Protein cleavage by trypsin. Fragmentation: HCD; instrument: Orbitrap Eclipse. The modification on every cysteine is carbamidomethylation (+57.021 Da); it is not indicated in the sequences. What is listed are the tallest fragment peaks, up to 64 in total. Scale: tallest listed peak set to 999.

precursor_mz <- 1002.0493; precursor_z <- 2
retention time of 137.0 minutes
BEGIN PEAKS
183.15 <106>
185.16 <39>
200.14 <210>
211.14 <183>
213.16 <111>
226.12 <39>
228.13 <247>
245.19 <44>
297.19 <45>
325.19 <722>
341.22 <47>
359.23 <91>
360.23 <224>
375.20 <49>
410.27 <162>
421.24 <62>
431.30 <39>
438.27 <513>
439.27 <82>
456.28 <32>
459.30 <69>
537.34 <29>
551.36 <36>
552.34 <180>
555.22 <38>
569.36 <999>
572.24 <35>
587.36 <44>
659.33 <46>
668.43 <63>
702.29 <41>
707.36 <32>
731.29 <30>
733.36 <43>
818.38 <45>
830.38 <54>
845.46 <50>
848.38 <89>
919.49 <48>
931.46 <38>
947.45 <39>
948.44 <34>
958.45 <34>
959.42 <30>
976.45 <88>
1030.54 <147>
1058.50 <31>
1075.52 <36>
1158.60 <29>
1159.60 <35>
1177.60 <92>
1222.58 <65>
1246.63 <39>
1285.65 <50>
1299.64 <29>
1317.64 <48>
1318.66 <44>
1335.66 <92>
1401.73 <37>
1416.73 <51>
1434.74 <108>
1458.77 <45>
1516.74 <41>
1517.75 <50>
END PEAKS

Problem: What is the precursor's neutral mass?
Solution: The m/z less the proton mass (1.00728), all multiplied by 2, is 2002.084 Da.

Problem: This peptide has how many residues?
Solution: 20 residues.

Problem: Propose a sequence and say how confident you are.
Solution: VIFVQGGGSGQFSAVPLNLI
Confidence in the match: 0.99

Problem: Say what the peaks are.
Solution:
245.19,y2
359.23,y3
569.36,y5
668.43,y6
1416.73,y15
213.16,b2
360.23,b3
459.30,b4
587.36,b5
1030.54,b11
1177.60,b12
1335.66,b14
1434.74,b15
341.22,y3-H2O
552.34,y5-NH3
1159.60,b12-H2O
1246.63,b13-H2O
1317.64,b14-H2O
185.16,a2
431.30,a4
183.15,internal-PL-CO
200.14,internal-VQ-CO
211.14,internal-PL
228.13,internal-VQ
325.19,internal-PLN
375.20,internal-FVQ
438.27,internal-PLNL

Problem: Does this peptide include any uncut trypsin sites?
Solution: Zero.

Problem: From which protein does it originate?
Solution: Phosphoserine aminotransferase (Psat1, A0A8C2QFJ2), residues 72 to 91 (other genes whose proteins hold it: 1).

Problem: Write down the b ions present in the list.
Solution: b2, b3, b4, b5, b11, b12, b14 and b15.